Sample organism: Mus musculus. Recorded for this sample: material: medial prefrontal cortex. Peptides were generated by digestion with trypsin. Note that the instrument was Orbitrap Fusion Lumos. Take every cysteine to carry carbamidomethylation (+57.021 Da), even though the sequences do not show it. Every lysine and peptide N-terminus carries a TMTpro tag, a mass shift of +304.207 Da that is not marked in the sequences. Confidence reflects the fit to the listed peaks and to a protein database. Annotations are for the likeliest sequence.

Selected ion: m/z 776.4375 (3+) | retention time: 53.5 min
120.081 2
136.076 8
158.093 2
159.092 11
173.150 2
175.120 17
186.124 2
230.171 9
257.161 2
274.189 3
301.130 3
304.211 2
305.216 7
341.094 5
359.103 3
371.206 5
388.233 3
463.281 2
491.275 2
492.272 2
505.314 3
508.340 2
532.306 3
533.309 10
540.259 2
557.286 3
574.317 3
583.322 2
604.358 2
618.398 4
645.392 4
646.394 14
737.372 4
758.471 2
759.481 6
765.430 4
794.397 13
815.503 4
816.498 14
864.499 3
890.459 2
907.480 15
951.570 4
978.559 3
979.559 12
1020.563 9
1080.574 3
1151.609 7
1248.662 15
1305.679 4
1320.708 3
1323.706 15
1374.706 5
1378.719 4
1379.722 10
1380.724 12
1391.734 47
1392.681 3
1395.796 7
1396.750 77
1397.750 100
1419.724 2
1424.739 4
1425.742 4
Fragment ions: {"y1 +R": 175.120, "b2 +PM": 533.309, "b3 +I": 646.394, "b4 +L": 759.481, "b5 +G": 816.498, "b6 +Y": 979.559, "b15++": 1020.563, "y1-NH3": 158.093, "y7-H2O++": 388.233, "a2": 505.314, "a3": 618.398, "a6": 951.570, "immonium Y": 136.076, "immonium W": 159.092, "intact tag": 305.216}
Hits: {"PMILGYWNVRGLTHPIR": 0.90}
PTMs: only the fixed ones; Elemental formula: C102[13C]7H172N28[15N]2O24S; Calculated monoisotopic mass: 2326.3057 Da; Error: -6.5 ppm; Backbone bonds with an ion: 7 of 16; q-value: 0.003; Protein: Glutathione S-transferase Mu 1 (Gstm1, P10649); Residues: 2-18; Protein's organism: Mus musculus; Order not shown by the fragments: P1-M2, W7-P15